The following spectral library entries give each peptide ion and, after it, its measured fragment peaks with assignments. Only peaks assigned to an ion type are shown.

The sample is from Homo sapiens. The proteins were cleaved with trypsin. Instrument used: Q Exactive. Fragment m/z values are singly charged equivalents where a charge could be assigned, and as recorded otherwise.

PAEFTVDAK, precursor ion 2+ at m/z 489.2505
141.101 57 a2
147.112 36 y1
169.096 55 b2
200.138 13 y2-18
201.123 17 y2-17
218.149 78 y2
298.140 38 b3
316.147 8 y3-17
333.177 37 y3
445.208 9 b4
533.291 15 y5
680.362 37 y6
809.398 69 y7
880.437 100 y8
977.497 57 prec
Chance of being right: 0.99

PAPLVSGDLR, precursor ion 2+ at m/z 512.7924
141.102 18 a2
169.097 21 b2
175.119 16 y1
288.202 51 y2
310.212 6 internal-PLV
460.251 6 y4
547.282 27 y5
569.292 6 internal-PLVSGD
646.351 59 y6
759.433 29 y7
856.487 100 y8
927.524 6 y9
Chance of being right: 0.99